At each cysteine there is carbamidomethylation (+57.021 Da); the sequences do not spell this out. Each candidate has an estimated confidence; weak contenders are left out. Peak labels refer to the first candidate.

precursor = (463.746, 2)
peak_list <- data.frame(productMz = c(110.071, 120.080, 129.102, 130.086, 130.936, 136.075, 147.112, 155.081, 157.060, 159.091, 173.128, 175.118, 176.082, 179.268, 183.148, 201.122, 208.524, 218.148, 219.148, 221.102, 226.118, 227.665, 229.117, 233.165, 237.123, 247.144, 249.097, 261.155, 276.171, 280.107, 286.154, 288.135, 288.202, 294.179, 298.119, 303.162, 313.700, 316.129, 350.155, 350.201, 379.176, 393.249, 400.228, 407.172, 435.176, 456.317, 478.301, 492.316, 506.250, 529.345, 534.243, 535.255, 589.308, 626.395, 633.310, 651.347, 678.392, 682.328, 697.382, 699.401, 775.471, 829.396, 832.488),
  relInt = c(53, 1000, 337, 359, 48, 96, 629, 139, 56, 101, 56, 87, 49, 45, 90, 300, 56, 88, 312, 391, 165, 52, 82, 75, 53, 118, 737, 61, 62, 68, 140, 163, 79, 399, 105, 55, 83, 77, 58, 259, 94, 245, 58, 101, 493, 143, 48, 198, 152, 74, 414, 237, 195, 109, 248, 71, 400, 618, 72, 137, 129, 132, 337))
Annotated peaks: y1 +K = 147.112, y2 +F = 294.179, y3 +V = 393.249, y4 +V = 492.316, y5 +W = 678.392, b2 +[-17.0265]-QH = 249.097, b3 +W = 435.176, b4 +V = 534.243, b5 +V = 633.310, y1-H2O = 129.102, y1-NH3 = 130.086, y2-H2O = 276.171, a2 = 221.102, a4 = 506.250, internal VF-CO = 219.148, internal VF = 247.144, internal WV = 286.154, H immonium = 110.071, F immonium = 120.080, W immonium = 159.091
Peptide: [-17.0265]-QHWVVFK 99%
Mods: cyclisation to pyroglutamate on the N-terminus; Molecular formula: C47H63N11O9; Theoretical neutral mass: 925.4810 Da; Bonds covered: 5 of 6; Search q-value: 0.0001; Species: Homo sapiens; Measured neutral mass: 925.477 Da; Order taken from the database: Q1-H2

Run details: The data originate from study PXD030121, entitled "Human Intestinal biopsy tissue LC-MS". The sample was obtained from Homo sapiens. The proteins had been digested by trypsin. The spectra come from Orbitrap Exploris 480, and fragmentation was by HCD.